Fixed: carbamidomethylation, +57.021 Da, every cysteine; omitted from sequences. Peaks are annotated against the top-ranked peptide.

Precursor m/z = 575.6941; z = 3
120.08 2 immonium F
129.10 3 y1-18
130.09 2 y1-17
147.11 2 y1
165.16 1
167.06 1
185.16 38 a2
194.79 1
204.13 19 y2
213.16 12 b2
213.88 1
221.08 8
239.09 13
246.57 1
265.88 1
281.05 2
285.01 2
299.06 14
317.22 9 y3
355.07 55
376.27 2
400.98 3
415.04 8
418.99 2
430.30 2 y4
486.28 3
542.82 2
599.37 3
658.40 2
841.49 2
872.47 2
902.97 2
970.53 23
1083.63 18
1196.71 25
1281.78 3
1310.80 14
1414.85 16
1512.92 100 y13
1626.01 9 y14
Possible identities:
#1 VIVFRPVIEEILIGK [90%]
Elemental formula: C83H141N19O20 | Calculated mass: 1724.0600 Da | Intensity explained: 46% | Backbone bonds with an ion: 6 of 14 | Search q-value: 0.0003 | Protein match: DNA-directed RNA polymerase III subunit RPC8 (LOC113496591, A0A7E5VTS2) | Position in protein: 74-88 | Neutral mass: 1724.060 Da

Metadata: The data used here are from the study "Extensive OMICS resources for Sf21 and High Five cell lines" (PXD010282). The study covers Spodoptera frugiperda and Trichoplusia ni. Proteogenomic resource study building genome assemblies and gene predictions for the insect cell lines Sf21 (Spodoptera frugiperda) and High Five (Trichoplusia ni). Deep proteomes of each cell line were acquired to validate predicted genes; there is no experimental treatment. Sample conditions: strain: High Five; material: cells; extract: tryptic peptides, high pH reversed-phase prefractionated; method: MaxQuant Andromeda peak list, HCD FTMS. Enzyme used for proteolysis: trypsin. Where isotope peaks gave a fragment's charge, it was converted to its singly charged m/z.